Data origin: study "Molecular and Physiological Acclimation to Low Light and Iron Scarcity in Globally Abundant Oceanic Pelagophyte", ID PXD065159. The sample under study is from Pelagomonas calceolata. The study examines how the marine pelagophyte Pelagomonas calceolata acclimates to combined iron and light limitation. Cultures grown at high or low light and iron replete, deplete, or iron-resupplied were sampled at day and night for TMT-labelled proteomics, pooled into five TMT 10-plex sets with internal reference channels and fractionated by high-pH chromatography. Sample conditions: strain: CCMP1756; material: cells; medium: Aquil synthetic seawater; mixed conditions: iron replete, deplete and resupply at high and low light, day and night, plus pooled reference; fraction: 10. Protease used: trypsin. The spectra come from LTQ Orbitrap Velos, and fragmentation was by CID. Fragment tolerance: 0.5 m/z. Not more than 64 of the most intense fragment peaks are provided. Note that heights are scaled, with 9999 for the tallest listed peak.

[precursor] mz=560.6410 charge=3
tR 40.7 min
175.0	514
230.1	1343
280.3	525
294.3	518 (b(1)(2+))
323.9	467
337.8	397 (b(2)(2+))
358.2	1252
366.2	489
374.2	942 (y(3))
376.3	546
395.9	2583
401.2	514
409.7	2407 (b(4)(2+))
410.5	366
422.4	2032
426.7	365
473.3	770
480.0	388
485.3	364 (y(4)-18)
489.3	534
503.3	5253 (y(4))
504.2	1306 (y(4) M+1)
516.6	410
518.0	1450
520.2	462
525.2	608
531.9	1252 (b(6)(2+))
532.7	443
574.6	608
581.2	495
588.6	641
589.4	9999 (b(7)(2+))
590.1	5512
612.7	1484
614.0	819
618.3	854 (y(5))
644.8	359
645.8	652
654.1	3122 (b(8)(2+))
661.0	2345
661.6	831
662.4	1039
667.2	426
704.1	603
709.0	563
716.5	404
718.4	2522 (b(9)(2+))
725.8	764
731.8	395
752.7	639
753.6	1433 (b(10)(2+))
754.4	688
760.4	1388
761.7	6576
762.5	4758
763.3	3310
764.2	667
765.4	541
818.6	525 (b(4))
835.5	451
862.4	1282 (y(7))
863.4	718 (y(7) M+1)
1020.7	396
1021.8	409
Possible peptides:
- (tmt)-K(tmt)SGSPFDEQAR - 99%
Formula: C67[13C]8H120N18[15N]2O23 | Mass error: -1.9 ppm | Matched intensity: 38% | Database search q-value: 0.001 | Taxon: Pelagomonas calceolata | Observed mass: 1678.901 Da